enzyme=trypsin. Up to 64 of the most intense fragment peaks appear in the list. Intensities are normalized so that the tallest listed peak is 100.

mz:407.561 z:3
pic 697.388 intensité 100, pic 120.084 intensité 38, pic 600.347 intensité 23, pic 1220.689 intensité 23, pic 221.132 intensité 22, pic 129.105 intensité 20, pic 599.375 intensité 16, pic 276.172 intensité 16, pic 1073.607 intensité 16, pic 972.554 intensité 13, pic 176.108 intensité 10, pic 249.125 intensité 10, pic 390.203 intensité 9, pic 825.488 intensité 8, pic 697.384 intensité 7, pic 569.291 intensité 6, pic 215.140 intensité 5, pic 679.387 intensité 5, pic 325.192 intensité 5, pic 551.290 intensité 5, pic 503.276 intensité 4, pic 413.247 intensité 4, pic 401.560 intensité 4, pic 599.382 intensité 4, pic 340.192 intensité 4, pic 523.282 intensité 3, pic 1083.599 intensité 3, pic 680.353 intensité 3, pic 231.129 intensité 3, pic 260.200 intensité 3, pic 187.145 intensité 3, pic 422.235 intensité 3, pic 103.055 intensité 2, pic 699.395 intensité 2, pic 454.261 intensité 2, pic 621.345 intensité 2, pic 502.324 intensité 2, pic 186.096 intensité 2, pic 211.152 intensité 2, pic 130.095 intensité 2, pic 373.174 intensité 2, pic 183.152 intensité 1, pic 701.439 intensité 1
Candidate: FTFKPPINEK, probability 0.99
PTMs: none
Calculated monoisotopic mass: 1219.6601 Da
Matched intensity: 67%
Backbone bonds with an ion: 7 of 9
Measured neutral mass: 1219.661 Da
Stretches of unproven order: N8-K10
Interpreted peaks: 697.388 [y6] | 120.084 [imm(F)] | 221.132 [a2] | 129.105 [y1-H2O] | 276.172 [internal FK] | 1073.607 [y9] | 972.554 [y8] | 249.125 [b2] | 390.203 [y3] | 825.488 [y7] | 679.387 [y6-H2O] | 503.276 [y4] | 413.247 [y7^2] | 401.560 [precursor-H2O^3] | 340.192 [y6-H2O^2] | 680.353 [y6-NH3] | 621.345 [b5] | 373.174 [y3-NH3]